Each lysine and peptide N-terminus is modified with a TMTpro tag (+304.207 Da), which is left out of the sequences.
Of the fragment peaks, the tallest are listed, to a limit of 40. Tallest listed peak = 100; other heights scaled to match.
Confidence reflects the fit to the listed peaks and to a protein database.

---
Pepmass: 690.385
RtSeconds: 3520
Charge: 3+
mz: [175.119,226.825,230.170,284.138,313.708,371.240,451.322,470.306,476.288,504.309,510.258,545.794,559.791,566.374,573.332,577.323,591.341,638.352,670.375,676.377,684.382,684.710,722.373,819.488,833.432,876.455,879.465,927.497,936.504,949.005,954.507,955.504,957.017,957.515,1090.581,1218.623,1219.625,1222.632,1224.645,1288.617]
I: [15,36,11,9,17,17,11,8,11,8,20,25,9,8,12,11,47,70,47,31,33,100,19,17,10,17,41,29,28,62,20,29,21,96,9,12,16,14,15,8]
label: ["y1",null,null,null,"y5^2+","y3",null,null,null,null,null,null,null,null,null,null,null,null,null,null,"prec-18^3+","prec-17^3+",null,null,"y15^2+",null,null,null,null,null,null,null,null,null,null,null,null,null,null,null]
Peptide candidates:
1. VGGSTYQVPVEVRPVR plus a sodium ion in place of a proton (+21.982 Da), site not determined (prob. 40%)

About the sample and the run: Protein digestion was performed with trypsin. Mass spectrometer: Orbitrap Fusion Lumos.